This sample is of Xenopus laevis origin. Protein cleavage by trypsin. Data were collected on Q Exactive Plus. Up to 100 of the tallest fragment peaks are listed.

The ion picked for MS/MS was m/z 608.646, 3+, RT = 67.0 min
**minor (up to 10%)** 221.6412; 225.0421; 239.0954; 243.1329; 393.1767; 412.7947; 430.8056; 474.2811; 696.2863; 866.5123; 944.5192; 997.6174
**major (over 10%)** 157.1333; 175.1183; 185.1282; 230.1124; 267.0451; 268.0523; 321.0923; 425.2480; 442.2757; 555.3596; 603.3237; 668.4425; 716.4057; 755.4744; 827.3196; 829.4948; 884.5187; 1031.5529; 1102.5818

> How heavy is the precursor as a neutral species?
Subtract 1.00728 from the m/z and multiply the result by 3: 1822.916 Da.

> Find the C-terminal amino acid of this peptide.
Arginine, R.

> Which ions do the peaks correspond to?
442.2757 = y4; 555.3596 = y5; 755.4744 = y7; 884.5187 = y8; 425.2480 = y4-NH3; 230.1124 = b2; 175.1183 = y1; 827.3196 = b7; 668.4425 = y6; 243.1329 = internal LE; 221.6412 = y4(2+); 393.1767 = b3; 696.2863 = b6; 866.5123 = y8-H2O

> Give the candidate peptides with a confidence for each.
TQYSSEMLESLLPGIR
Assignment confidence: 99%
Further peaks fit a co-eluting peptide: LASDLLEWIR (2+, m/z 608.34): 185.1282 = b2; 474.2811 = y3; 603.3237 = y4; 716.4057 = y5; 829.4948 = y6; 944.5192 = y7; 1031.5529 = y8; 1102.5818 = y9